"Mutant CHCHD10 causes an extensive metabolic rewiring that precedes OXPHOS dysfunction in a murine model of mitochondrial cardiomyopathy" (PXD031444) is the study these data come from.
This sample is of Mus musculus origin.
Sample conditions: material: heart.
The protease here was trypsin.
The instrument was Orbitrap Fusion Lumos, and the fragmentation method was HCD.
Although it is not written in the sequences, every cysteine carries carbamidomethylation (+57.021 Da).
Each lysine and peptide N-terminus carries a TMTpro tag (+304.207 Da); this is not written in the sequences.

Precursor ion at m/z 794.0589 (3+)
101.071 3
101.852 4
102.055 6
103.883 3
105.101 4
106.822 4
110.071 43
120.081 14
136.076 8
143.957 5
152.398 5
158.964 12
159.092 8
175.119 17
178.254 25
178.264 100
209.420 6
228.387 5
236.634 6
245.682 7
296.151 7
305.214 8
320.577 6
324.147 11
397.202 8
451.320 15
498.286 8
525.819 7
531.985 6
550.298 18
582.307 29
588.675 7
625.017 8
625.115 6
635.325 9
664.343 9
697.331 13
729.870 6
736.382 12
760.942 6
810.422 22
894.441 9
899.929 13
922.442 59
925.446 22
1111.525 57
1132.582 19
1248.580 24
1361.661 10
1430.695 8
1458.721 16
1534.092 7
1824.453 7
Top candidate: MNWGEPIHWDLDMYIR
Reliability: 0.99
Formula: C103[13C]7H159N25[15N]2O28S2
Bonds covered: 11 of 15
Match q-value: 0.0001
Observed mass: 2379.155 Da
Ions assigned: b5 922.442, y8 1111.525, imm. H 110.071, y4 582.307, y9 1248.580, y7 925.446, y6 810.422, b7 1132.582, b2 550.298, y1 175.119, y11 1458.721, b12^2+ 899.929, y5 697.331, b3 736.382, HW internal 324.147, y10 1361.661, b8^2+ 635.325, a5 894.441, whole tag 305.214, imm. Y 136.076, imm. W 159.092, y6-17^2+ 397.202, HW-28 internal 296.151, y11^2+ 729.870, imm. E 102.055